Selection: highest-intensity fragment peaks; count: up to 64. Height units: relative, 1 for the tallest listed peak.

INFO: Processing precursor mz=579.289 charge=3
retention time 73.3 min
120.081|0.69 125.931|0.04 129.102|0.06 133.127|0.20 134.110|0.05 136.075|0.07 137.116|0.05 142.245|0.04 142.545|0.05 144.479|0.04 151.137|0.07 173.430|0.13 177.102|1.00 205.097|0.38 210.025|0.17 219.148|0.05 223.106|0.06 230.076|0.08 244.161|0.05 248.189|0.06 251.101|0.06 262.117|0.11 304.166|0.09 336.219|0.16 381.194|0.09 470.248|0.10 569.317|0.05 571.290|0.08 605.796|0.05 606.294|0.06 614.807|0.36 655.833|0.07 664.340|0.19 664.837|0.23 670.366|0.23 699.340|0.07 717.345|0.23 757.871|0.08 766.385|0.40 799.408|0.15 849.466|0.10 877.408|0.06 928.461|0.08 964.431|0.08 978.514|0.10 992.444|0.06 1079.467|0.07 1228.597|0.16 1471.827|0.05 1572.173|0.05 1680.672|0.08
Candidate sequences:
#1 GFGFVSYEK(+4)HEDANK(+4), probability 0.99
Explained intensity: 72%; Bond coverage: 10 of 14; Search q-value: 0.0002; Protein's organism: Homo sapiens; Order taken from the database: G1-F2, H10-D12, A13-N14
Ion assignments: 120.081 imm F; 133.127 y1-H2O; 134.110 y1-NH3; 136.075 imm Y; 151.137 y1; 177.102 a2; 205.097 b2; 223.106 internal-SY-CO; 251.101 internal-SY; 262.117 b3; 304.166 internal-GFV; 336.219 y3; 571.290 y9 2+; 605.796 y10-H2O 2+; 606.294 y10-NH3 2+; 614.807 y10 2+; 655.833 y11-NH3 2+; 664.340 y11 2+; 664.837 y11 2+ M+1; 699.340 y6-H2O; 717.345 y6; 757.871 y13-NH3 2+; 766.385 y13 2+; 849.466 y7; 978.514 y8; 1228.597 y10

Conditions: Species: Homo sapiens. For digestion, trypsin was used. The spectra come from Orbitrap Fusion, and fragmentation was by HCD.